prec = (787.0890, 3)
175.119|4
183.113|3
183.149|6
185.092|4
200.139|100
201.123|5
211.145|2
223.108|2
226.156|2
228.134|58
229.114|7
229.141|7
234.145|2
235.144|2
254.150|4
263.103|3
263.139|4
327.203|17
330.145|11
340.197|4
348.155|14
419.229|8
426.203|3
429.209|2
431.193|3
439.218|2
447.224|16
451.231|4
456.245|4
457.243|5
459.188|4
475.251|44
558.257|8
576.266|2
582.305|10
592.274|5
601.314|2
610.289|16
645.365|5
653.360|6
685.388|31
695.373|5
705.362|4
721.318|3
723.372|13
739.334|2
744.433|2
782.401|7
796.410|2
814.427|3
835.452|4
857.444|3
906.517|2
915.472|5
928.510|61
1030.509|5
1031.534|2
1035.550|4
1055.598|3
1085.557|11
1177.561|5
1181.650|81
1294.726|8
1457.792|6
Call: [Carbamidomethyl]-GLVEPSYVYLPGVPGGKEIAEK
Reliability: 35%
Fragment assignments: 928.510 -> y9, 1181.650 -> y12, 1294.726 -> y13, 1457.792 -> y14, 228.134 -> b2, 327.203 -> b3, 456.245 -> b4, 814.427 -> y8-NH3, 200.139 -> a2, 183.149 -> internal-LP-CO, 185.092 -> internal-PS, 211.145 -> internal-LP, 235.144 -> internal-YV-CO, 254.150 -> internal-PGV, 263.139 -> internal-YV, 330.145 -> internal-PSY-H2O, 340.197 -> internal-PGGK, 348.155 -> internal-PSY, 426.203 -> internal-YVY, 447.224 -> internal-PSYV, 610.289 -> internal-PSYVY, 723.372 -> internal-PSYVYL

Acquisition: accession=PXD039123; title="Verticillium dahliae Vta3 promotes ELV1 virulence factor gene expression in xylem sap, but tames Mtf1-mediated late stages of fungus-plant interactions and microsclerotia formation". The specimen is from Verticillium dahliae JR2. Sample details: strain: JR2; material: mycelium; medium: potato dextrose medium; time: 5 days growth; extract: GFP-Trap pull-down eluate. Proteins were digested with trypsin. The measurements were made on Q Exactive HF. Fragments with a clear isotope pattern were recalculated as singly charged ions.